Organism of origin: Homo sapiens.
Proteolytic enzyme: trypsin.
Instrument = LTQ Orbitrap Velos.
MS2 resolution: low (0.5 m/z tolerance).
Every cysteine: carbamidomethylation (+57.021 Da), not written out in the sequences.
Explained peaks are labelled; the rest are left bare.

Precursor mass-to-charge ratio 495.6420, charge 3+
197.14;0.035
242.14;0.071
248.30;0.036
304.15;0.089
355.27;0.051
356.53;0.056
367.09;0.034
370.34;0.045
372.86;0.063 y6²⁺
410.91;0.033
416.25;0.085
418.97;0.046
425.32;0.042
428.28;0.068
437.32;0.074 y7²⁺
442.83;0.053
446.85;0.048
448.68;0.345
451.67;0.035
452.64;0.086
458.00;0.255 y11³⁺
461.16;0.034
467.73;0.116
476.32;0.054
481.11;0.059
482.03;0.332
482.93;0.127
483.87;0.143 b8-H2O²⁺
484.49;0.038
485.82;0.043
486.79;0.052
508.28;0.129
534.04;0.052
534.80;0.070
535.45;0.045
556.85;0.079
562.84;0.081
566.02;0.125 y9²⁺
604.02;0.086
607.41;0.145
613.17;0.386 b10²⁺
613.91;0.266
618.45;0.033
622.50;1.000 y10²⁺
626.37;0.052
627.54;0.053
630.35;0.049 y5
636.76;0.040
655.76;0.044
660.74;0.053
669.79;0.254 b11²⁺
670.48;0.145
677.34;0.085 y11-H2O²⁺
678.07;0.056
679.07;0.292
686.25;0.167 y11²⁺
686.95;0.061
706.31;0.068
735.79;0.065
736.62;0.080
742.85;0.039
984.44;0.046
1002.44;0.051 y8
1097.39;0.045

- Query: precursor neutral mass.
  1483.904 Da, where the mass equals 3 times (m/z − 1.00728).

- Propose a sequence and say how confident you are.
  LKIKEENEKLLK, 0.99

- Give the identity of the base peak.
  The ion observed at m/z 622.50 is y10²⁺. It represents the last 10 residues (IKEENEKLLK), charge 2+.

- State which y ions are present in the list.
  y5, y6, y7, y8, y9, y10 and y11.

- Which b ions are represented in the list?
  b10 and b11.

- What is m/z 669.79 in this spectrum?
  m/z 669.79 represents b11²⁺, namely the first 11 residues (LKIKEENEKLL), charge 2+.